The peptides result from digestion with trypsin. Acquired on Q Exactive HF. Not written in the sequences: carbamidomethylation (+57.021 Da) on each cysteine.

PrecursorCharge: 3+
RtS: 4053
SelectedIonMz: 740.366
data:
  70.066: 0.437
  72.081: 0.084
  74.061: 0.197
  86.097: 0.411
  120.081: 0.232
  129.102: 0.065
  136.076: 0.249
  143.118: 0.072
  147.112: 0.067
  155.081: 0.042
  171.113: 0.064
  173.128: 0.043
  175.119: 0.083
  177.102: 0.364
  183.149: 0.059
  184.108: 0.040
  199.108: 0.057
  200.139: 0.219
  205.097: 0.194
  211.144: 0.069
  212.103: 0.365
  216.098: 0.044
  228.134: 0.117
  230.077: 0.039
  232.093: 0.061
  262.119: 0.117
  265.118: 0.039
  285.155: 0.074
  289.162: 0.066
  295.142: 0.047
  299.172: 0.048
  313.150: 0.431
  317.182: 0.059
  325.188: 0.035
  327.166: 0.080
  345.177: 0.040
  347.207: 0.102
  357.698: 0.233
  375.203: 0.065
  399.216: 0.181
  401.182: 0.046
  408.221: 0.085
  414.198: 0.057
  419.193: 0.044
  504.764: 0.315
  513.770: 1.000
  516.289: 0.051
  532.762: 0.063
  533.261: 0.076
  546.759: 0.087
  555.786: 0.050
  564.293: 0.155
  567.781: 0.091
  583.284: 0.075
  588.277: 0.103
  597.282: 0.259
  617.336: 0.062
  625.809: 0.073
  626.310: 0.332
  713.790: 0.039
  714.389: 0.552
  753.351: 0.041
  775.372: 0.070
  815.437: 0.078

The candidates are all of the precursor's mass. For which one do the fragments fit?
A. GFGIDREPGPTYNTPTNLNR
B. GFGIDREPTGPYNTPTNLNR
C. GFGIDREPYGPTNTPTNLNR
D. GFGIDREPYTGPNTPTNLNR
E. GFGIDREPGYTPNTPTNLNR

The answer is E, GFGIDREPGYTPNTPTNLNR.

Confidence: confident, 99%
Annotated peaks: [(175.12, "y1"), (289.16, "y2"), (516.29, "y4"), (617.34, "y5"), (714.39, "y6"), (357.70, "y6²⁺"), (815.44, "y7"), (408.22, "y7²⁺"), (513.77, "y9²⁺"), (564.29, "y10²⁺"), (205.10, "b2"), (262.12, "b3"), (375.20, "b4"), (775.37, "b7"), (546.76, "b10²⁺"), (597.28, "b11²⁺"), (753.35, "b14²⁺"), (399.22, "y7-H2O²⁺"), (504.76, "y9-H2O²⁺"), (588.28, "b11-H2O²⁺"), (177.10, "a2"), (347.21, "a4"), (143.12, "GI-CO internal"), (155.08, "PG internal"), (171.11, "GI internal"), (184.11, "PN-CO internal"), (199.11, "TP internal"), (200.14, "NL-CO internal"), (212.10, "PN internal"), (216.10, "NT internal"), (228.13, "NL internal"), (265.12, "YT internal"), (295.14, "TPN-H2O internal"), (313.15, "TPN internal"), (414.20, "TPNT internal"), (419.19, "PGYT internal"), (70.07, "imm. P"), (74.06, "imm. T"), (86.10, "imm. L/I"), (120.08, "imm. F"), (136.08, "imm. Y")]